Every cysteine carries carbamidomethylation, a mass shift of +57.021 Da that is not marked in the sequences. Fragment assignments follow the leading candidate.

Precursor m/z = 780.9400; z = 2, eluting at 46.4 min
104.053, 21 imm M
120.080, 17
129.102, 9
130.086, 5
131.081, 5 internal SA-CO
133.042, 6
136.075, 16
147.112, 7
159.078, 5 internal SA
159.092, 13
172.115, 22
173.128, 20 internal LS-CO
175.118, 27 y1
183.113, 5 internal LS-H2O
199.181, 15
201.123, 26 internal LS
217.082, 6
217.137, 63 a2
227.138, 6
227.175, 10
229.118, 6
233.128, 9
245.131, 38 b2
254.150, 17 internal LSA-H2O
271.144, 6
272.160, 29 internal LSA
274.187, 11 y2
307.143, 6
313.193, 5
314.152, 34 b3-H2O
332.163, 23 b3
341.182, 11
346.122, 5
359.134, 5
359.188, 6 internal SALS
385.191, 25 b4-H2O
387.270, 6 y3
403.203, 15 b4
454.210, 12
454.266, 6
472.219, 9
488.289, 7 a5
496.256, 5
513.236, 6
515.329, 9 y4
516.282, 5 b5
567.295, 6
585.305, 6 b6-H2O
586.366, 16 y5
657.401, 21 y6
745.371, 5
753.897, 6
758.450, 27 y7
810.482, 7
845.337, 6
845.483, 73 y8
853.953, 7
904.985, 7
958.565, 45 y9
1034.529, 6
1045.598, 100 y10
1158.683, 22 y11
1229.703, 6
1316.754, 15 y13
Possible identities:
1. MLSALSLSTAAQIVR [0.99]
Modified residues: none | Monoisotopic mass: 1559.8705 Da | Error: -3.2 ppm | Cleavages seen: 13 of 14 | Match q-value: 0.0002 | Source protein: Leucine-rich repeat-containing protein DDB_G0290503 isoform X1 (LOC106569441, A0ABM3CUI0) | Species: Salmo salar | Observed mass: 1559.865 Da

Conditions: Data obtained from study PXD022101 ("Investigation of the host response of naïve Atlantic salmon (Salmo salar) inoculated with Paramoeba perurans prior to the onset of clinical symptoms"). The origin of the sample is Salmo salar. Conditions of this sample: material: blood serum. Digestion: trypsin. Which instrument and fragmentation? Q Exactive and HCD.